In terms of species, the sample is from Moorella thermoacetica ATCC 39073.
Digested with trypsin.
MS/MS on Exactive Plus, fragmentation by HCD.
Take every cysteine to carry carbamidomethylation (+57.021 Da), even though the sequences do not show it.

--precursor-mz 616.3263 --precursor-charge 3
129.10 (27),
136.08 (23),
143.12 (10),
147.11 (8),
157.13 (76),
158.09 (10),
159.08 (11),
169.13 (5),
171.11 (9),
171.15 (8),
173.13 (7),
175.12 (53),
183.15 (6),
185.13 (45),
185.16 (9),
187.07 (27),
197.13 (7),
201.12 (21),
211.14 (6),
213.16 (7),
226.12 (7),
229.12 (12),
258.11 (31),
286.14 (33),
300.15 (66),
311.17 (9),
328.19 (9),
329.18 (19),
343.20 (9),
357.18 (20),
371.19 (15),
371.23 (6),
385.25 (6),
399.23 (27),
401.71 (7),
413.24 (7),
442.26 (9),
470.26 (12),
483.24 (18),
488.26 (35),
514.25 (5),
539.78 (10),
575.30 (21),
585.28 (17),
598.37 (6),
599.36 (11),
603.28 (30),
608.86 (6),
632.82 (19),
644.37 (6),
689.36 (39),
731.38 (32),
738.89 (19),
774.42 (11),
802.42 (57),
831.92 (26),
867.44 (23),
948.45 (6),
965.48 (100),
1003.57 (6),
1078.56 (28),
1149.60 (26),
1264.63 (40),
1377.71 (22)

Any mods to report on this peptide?
No, there is none to report.

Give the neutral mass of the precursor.
1845.957 Da, obtained as 3 × (m/z − 1.00728).

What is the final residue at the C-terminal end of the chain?
Arginine [R].

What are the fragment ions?
y1+ = 175.12, y4+ = 488.26, y5+ = 603.28, y6+ = 731.38, y7+ = 802.42, y7++ = 401.71, y8+ = 965.48, y8++ = 483.24, y9+ = 1078.56, y9++ = 539.78, y10+ = 1149.60, y10++ = 575.30, y11+ = 1264.63, y11++ = 632.82, y12+ = 1377.71, y12++ = 689.36, y13++ = 738.89, y14++ = 774.42, y15++ = 831.92, y16++ = 867.44, b2+ = 185.13, b3+ = 300.15, b4+ = 371.19, b5+ = 470.26, y1-NH3+ = 158.09, y8-NH3+ = 948.45, a2+ = 157.13, a4+ = 343.20, a5+ = 442.26, AV-CO internal = 143.12, AD-CO internal = 159.08, AV internal = 171.11, VL-CO internal = 185.16, AD internal = 187.07, LD-CO internal = 201.12, VL internal = 213.16, LD internal = 229.12, ADA internal = 258.11, DAV internal = 286.14, VLD internal = 328.19, ADAV internal = 357.18, LDAI internal = 413.24, immonium Y = 136.08

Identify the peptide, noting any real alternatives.
IADAVLDAIYAKDNQAR (very strong)

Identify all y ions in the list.
y1, y4, y5, y6, y7, y8, y9, y10, y11, y12, y13, y14, y15 and y16.